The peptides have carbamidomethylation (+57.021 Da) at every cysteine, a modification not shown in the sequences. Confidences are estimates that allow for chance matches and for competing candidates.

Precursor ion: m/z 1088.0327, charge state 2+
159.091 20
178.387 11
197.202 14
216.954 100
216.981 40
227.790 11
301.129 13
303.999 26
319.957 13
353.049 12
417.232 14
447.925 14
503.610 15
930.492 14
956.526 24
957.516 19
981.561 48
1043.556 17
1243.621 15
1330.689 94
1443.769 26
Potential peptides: {"WNTDNTLGTEINIEDQIAK": 0.90}
Modified residues: none
Chemical formula: C93H147N25O35
Calculated monoisotopic mass: 2174.0491 Da
Mass error: +0.8 ppm
Matched intensity: 33%
Bonds covered: 5 of 18
Observed mass: 2174.051 Da
Stretches of unproven order: W1-N2, T3-T6, G8-E10, N12-K19
Assignments: y8 = 930.49; y9 = 1043.56; y12 = 1330.69; y13 = 1443.77; b2 = 301.13; Imm-W = 159.09

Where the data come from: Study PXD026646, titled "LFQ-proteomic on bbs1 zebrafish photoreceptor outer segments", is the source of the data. The origin of the sample is Danio rerio. Study of the role of Bbs1/BBSome in zebrafish photoreceptor outer segment protein composition. Outer segments were mechanically isolated and sucrose-gradient enriched from adult (5 month) zygotic bbs1 mutants and wild-type sibling controls (4 pooled samples each) and analysed by label-free quantitative proteomics. Outer segments isolated from dissected retinae, sucrose gradient enrichment, iST kit digestion (trypsin), iRT spike-in; nanoLC C18 (M-Class) on Q Exactive HF-X, DDA top20 HCD, label-free quantification. The proteins were cleaved with trypsin. Acquired with HCD fragmentation.